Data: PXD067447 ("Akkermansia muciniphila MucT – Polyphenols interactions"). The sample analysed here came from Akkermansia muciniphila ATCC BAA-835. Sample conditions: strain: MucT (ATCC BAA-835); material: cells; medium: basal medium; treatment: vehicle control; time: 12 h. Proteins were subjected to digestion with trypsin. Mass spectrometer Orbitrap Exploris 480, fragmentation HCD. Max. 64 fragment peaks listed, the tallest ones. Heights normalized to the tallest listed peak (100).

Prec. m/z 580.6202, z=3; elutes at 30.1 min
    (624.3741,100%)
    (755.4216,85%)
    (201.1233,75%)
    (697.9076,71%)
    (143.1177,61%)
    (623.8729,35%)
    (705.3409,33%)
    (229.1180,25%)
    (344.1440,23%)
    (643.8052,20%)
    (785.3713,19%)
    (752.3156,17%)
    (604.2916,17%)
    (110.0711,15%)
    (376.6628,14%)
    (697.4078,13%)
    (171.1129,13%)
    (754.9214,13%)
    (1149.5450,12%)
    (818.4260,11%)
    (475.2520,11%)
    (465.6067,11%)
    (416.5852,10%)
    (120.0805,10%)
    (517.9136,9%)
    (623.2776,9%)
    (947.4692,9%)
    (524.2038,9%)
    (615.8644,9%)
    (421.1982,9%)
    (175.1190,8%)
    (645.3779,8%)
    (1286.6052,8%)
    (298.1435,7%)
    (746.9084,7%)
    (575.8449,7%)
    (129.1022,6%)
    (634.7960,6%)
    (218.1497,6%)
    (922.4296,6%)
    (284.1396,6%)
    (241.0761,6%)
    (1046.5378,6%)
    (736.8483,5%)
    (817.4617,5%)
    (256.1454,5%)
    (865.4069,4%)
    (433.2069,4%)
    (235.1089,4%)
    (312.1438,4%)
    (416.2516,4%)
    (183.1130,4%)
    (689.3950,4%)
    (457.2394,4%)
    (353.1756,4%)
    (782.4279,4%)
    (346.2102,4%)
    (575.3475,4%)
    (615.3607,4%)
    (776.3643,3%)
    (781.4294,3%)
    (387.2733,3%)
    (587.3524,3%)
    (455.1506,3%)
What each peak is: 201.1233 y2-17 | 143.1177 a2 | 705.3409 y6 | 643.8052 y11^2 | 785.3713 y13^2 | 752.3156 int PWHCVE | 604.2916 y5 | 110.0711 imm. H | 171.1129 b2 | 1149.5450 y10 | 818.4260 y7 | 475.2520 y4 | 623.2776 int PWHCV | 947.4692 y8 | 524.2038 int PWHC | 421.1982 int PWH | 1286.6052 y11 | 129.1022 y1-18 | 634.7960 y11-18^2 | 218.1497 y2 | 922.4296 b8 | 1046.5378 y9 | 736.8483 y12^2 | 457.2394 y4-18 | 353.1756 y6^2 | 346.2102 y3 | 776.3643 y13-18^2
Candidates: {"GLPWHCVELTEEQAK": 0.99}
Chemical formula: C77H118N20O24S
Mass error: +2.2 ppm
Share of listed intensity explained: 42%
Observed mass: 1738.839 Da
Looks chimeric with: DLDFPVRIHGAEIVR (3+), giving 175.1190 y1 | 229.1180 b2 | 344.1440 b3 | 387.2733 y3 | 587.3524 y5 | 781.4294 y7